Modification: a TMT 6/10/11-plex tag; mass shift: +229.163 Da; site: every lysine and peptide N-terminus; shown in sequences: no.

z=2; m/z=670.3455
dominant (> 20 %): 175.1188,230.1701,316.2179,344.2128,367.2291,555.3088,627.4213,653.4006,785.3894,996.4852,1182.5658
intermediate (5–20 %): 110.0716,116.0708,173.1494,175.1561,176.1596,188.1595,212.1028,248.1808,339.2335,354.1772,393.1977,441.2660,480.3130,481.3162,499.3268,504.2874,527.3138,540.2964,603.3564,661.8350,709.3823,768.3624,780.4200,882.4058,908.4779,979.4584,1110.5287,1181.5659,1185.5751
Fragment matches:
175.1188	y1
212.1028	int. PN
230.1701	cleaved tag
316.2179	a1
344.2128	b1
354.1772	int. PGAQ
393.1977	y7 2+
441.2660	b2
527.3138	a3
555.3088	b3
661.8350	precursor-NH3 2+
709.3823	b5
768.3624	y7-NH3
780.4200	b6
785.3894	y7
882.4058	y8-NH3
908.4779	b7
979.4584	y9-NH3
996.4852	y9
Sequence: NPNPGAQQER (0.99)
Molecular formula: C52[13C]4H91N18[15N]O19 | Calculated monoisotopic mass: 1338.6843 Da | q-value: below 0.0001 | Protein match: Serpin family F member 2 (SERPINF2, A0A9L0TER8) | Protein positions: 499-508 | Taxon: Equus caballus | Neutral mass: 1338.676 Da | Order not fixed by the main ion series: P4-G5, Q8-E9

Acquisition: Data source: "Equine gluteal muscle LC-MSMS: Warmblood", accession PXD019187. Sample: Equus caballus. Experimental condition: strain: Warmblood; material: gluteus medius muscle; mixed groups: myofibrillar myopathy and control horses in one TMT10 set; extract: RIPA buffer protein extract, tryptic peptides. Digestion: trypsin. The instrument was Q Exactive HF.